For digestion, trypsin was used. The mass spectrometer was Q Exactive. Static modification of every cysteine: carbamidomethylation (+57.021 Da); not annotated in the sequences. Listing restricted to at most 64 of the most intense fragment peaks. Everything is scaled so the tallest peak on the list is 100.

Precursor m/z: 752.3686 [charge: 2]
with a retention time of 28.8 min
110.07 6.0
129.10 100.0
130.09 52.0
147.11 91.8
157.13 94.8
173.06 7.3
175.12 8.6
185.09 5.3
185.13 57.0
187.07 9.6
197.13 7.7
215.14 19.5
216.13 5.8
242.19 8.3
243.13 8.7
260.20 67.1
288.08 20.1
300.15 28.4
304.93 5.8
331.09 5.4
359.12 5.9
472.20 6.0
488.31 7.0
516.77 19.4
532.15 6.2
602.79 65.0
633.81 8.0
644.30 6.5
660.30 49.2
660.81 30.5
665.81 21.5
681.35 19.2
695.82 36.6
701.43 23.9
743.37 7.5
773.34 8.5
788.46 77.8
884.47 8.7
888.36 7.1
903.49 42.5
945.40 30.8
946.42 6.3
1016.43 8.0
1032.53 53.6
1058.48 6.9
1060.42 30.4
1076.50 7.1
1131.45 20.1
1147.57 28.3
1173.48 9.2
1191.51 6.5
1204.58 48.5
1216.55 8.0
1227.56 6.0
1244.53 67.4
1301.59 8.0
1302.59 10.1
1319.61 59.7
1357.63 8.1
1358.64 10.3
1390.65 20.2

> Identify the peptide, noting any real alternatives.
LADGDEDSGRVEIK
Confidence in the match: almost certain

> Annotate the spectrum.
{"y1": 147.11, "y2": 260.20, "y4": 488.31, "y6": 701.43, "y7": 788.46, "y8": 903.49, "y9": 1032.53, "y9^2": 516.77, "y10": 1147.57, "y11": 1204.58, "y11^2": 602.79, "y12": 1319.61, "y12^2": 660.30, "y13": 1390.65, "y13^2": 695.82, "b2": 185.13, "b3": 300.15, "b5": 472.20, "b10": 1016.43, "b12": 1244.53, "b13": 1357.63, "y1-H2O": 129.10, "y1-NH3": 130.09, "y2-H2O": 242.19, "y12-H2O": 1301.59, "y12-NH3": 1302.59, "a2": 157.13, "a12": 1216.55, "prec-H2O^2": 743.37, "int DG": 173.06, "int AD": 187.07, "int EI-CO": 215.14, "int EI": 243.13, "int DGD": 288.08, "int ADGD": 359.12, "b13 M+1": 1358.64}